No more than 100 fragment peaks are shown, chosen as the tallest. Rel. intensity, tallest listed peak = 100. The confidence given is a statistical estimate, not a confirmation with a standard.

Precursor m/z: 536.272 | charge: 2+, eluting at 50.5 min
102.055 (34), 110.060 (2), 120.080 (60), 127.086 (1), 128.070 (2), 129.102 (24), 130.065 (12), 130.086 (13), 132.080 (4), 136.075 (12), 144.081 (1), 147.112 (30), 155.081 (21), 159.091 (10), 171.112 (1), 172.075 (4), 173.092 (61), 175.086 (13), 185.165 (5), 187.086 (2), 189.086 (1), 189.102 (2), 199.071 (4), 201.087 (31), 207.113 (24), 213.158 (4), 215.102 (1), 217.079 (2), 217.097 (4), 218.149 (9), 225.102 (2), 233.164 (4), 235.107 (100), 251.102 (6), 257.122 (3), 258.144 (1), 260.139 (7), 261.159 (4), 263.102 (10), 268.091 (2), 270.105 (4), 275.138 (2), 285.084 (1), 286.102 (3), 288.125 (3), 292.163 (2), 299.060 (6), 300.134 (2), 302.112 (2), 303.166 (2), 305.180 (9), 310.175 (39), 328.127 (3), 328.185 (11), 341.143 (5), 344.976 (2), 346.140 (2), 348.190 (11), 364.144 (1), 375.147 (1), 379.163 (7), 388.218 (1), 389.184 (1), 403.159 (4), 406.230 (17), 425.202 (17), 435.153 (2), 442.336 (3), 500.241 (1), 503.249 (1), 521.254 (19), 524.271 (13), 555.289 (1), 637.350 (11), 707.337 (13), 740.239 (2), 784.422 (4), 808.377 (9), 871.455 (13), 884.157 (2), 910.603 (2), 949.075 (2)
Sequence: AESFLVDYK 0.99
Mods: none
Calculated monoisotopic mass: 1070.5284 Da
Intensity explained: 49%
Cleavages seen: 7 of 8
Precursor neutral mass: 1070.529 Da
Residues the ladder does not order: A1-E2
Assigned peaks: E immonium 102.055; F immonium 120.080; y1-H2O 129.102; y1-NH3 130.086; Y immonium 136.075; y1 147.112; a2 173.092; b2 201.087; b3-H2O 270.105; y2-H2O 292.163; y2 310.175; internal LVD 328.185; internal SFL 348.190; y3 425.202; y4 524.271; y5 637.350; y6 784.422; y7 871.455
Further peaks fit a co-eluting peptide: DFTWDTSAK (2+, m/z 535.74): y2 218.149; b2 263.102; y3 305.180; y4 406.230; y5 521.254; y6 707.337; y7 808.377

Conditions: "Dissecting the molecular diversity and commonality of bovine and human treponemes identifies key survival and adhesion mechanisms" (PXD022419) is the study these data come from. Sample details: material: cell pellet. Enzymatic digestion was performed using trypsin. Analysis was carried out on Q Exactive.